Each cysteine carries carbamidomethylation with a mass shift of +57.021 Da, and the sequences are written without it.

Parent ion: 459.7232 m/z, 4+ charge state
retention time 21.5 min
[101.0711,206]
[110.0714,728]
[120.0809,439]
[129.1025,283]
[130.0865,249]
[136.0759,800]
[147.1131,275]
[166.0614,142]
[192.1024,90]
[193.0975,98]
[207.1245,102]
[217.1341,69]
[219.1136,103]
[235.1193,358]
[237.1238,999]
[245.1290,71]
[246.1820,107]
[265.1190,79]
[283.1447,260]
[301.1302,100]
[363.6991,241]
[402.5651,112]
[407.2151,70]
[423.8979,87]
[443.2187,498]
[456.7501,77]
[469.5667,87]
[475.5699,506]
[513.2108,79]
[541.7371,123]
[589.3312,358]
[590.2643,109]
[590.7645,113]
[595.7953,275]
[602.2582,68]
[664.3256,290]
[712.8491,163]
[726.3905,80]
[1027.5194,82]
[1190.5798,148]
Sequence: not identified
Measured neutral mass: 1834.864 Da

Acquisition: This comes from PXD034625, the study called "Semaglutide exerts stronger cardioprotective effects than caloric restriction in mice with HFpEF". Sample source (organism): Mus musculus. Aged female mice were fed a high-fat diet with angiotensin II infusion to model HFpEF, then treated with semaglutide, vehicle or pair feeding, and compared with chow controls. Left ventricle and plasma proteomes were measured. The sample: material: blood plasma. enzyme=trypsin. Acquired with HCD fragmentation.